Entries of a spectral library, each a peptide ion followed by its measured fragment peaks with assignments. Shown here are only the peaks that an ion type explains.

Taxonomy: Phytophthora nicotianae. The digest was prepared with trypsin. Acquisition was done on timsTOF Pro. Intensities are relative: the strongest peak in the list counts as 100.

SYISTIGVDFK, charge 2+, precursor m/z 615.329
223.108 7 a2+
251.105 6 b2+
294.182 3 y2+
364.189 4 b3+
381.216 1 y7-H2O++
409.209 3 y3+
451.218 2 b4+
508.280 3 y4+
534.256 2 b5-H2O+
565.301 28 y5+
678.386 18 y6+
761.422 3 y7-H2O+
779.435 31 y7+
848.458 10 y8-H2O+
866.466 100 y8+
961.542 2 y9-H2O+
979.546 58 y9+
Match confidence: 0.99

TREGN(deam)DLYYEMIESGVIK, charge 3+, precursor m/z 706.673
260.196 5 y2+
394.180 3 b7++
559.252 3 b5+
614.353 3 y6-H2O+
632.367 32 y6+
674.273 20 b6+
678.280 3 b11-H2O++
745.449 42 y7+
787.361 60 b7+
876.491 61 y8+
922.432 12 y16-NH3++
950.423 100 b8+
987.526 5 y9-H2O+
1005.530 43 y9+
1113.488 17 b9+
1168.593 25 y10+
1242.527 28 b10+
Match confidence: 0.95

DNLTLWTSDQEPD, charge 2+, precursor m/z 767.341
231.099 23 y2+
426.198 41 b4-H2O+
432.177 8 int(TSDQ)
444.211 30 b4+
460.167 7 int(SDQE)
539.286 88 b5-H2O+
557.298 34 b5+
690.264 27 y6+
725.366 11 b6-H2O+
726.350 40 b6-NH3+
743.377 47 b6+
791.309 72 y7+
844.414 41 b7+
959.383 10 y8-H2O+
977.389 100 y8+
1046.486 10 b9+
1090.468 12 y9+
1157.517 8 b10-NH3+
1191.508 11 y10+
1285.579 20 b11-H2O+
1286.582 22 y11-H2O+
1303.592 43 b11+
Match confidence: 0.99

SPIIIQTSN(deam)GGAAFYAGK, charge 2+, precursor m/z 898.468
298.180 3 b3+
383.267 1 a4+
411.262 7 b4+
438.238 2 y4+
496.352 1 a5+
524.347 7 b5+
585.305 2 y5+
652.407 6 b6+
656.344 1 y6+
735.444 2 b7-H2O+
753.454 5 b7+
784.403 2 y8+
822.476 2 b8-H2O+
840.488 1 b8+
841.429 3 y9+
889.963 1 precursor-NH3++
956.459 7 y10+
1043.485 7 y11+
1144.533 9 y12+
1211.628 1 b13+
1255.560 2 y13-NH3+
1272.592 9 y13+
1385.683 6 y14+
1498.763 4 y15+
1611.843 2 y16+
1708.900 1 y17+
1795.928 100 precursor+
Match confidence: 0.99

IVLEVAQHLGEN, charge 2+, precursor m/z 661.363
243.136 3 int(LE)
326.244 4 b3+
342.203 8 int(VLE)
427.292 4 a4+
432.214 7 y4+
455.291 19 b4+
489.748 3 y9-H2O++
569.271 13 y5+
625.394 10 b6+
697.336 18 y6+
751.338 4 y7-NH3+
768.369 71 y7+
850.417 3 y8-NH3+
867.439 49 y8+
890.518 7 b8+
979.466 14 y9-NH3+
996.481 50 y9+
1003.606 9 b9+
1060.604 7 b10+
1092.539 11 y10-NH3+
1109.564 100 y10+
1189.669 14 b11+
1208.618 8 y11+
Match confidence: 0.99